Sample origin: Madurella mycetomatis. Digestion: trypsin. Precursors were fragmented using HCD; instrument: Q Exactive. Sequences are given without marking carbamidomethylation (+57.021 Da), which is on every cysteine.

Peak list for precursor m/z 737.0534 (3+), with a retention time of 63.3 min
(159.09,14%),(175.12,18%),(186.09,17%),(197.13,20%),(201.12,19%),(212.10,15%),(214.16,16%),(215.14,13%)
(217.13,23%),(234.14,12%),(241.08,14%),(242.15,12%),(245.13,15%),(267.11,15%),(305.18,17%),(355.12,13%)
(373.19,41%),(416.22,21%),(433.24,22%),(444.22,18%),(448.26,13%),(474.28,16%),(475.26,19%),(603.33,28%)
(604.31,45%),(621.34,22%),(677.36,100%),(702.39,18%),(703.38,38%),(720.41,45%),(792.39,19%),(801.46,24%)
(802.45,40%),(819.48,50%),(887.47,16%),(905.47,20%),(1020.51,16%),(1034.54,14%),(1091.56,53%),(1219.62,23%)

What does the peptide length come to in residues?
The peptide is 19 residues long.

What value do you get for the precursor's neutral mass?
2208.138 Da = 3 × (m/z − 1.00728).

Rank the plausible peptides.
QLLHEVVIQEDLDPFQASK
Chance of being right: 99%

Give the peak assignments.
677.36 y6; 819.48 b7; 720.41 b6; 604.31 b5-NH3; 373.19 int PFQ; 802.45 b7-NH3; 703.38 b6-NH3; 603.33 b5-H2O; 801.46 b7-H2O; 217.13 int PF-CO; 621.34 b5; 433.24 y4; 416.22 y4-NH3; 905.47 y8; 792.39 y7; 475.26 b4-NH3; 702.39 b6-H2O; 444.22 int PFQA; 305.18 y3; 474.28 b4-H2O; 887.47 y8-H2O; 214.16 a2; 1020.51 y9; 267.11 int HE; 245.13 int PF; 242.15 b2; 234.14 y2